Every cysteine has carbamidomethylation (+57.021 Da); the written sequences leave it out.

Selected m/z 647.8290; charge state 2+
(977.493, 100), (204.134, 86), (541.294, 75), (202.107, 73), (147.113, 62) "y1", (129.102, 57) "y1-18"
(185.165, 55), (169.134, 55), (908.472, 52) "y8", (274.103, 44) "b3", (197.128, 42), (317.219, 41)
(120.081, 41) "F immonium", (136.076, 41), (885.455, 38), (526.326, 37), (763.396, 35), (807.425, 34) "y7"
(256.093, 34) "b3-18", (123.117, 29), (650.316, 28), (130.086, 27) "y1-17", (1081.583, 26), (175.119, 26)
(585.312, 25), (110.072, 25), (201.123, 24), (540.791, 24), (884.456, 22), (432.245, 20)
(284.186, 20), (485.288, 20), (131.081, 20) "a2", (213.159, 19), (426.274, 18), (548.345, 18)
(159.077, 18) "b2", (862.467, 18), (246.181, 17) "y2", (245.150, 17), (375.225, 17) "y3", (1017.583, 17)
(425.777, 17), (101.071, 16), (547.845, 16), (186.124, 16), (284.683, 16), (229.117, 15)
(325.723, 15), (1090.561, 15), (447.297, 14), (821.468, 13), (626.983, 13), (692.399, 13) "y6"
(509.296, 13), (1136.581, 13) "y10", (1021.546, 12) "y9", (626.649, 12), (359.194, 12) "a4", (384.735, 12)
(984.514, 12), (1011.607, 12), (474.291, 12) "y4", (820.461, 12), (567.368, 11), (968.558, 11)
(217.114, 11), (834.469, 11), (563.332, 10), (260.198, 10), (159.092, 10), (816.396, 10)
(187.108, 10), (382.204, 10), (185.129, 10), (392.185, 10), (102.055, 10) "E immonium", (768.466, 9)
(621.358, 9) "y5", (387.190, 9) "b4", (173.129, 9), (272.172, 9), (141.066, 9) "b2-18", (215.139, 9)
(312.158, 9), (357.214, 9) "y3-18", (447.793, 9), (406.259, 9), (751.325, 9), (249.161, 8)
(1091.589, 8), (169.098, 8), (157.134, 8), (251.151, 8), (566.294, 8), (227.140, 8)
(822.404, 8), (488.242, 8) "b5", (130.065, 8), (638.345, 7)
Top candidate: ASDLTDAFVEVK [almost certain]
Modified residues: none; Theoretical neutral mass: 1293.6452 Da; Error: -1.4 ppm; From protein: C2 domain-containing protein 5 (C2cd5, Q7TPS5); Location: 21-32

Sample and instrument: This one is from Mus musculus. Sample conditions: strain: C57BL/6; material: jejunum enterocytes. For digestion, trypsin was used. The peptide ions were fragmented by HCD.